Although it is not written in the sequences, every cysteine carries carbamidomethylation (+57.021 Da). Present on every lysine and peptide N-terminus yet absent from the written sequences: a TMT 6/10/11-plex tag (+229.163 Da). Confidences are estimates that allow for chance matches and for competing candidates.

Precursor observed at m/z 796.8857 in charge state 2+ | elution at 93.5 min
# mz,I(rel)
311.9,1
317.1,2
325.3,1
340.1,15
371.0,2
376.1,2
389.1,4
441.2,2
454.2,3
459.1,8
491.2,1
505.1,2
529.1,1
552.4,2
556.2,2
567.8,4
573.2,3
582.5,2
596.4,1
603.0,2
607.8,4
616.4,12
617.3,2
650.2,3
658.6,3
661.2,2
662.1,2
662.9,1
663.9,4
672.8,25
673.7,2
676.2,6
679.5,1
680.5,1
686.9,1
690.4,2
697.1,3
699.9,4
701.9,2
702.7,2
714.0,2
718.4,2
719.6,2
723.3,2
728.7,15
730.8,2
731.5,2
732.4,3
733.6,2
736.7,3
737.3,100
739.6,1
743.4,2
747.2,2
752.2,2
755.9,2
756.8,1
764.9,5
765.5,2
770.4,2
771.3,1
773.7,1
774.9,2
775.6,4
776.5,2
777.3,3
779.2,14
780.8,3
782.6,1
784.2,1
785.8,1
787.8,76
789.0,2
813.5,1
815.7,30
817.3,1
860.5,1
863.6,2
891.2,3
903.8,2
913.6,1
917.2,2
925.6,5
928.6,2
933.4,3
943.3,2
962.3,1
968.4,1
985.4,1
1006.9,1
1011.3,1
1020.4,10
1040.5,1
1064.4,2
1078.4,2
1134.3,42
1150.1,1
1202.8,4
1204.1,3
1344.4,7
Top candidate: SPDFTNENPLET
ID confidence: 99%
Modified residues: only the fixed ones; Calculated monoisotopic mass: 1591.7569 Da; Precursor mass error: -0.0 ppm; Matched intensity: 30%; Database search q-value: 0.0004; Protein match: Sodium/potassium-transporting ATPase subunit alpha-1 (Atp1a1, Q8VDN2); Species: Mus musculus; Measured neutral mass: 1591.757 Da; Termini: one end was not made by the enzyme; Residues whose order the peaks leave open: P2-F4, P9-L10, E11-T12
Ions assigned:
459.1 → y4
573.2 → y5
917.2 → y8
317.1 → b1
676.2 → b4
777.3 → b5
891.2 → b6
1020.4 → b7
1134.3 → b8
1344.4 → b10
787.8 → parent-18(2+)

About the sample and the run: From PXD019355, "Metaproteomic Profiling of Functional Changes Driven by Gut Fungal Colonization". Taxonomy: Mus musculus. The sample: material: jejunal tissue. Proteins were proteolysed with trypsin. Which instrument and fragmentation? Orbitrap Fusion Lumos and CID. Low-resolution MS/MS; allow 0.5 m/z on fragment masses.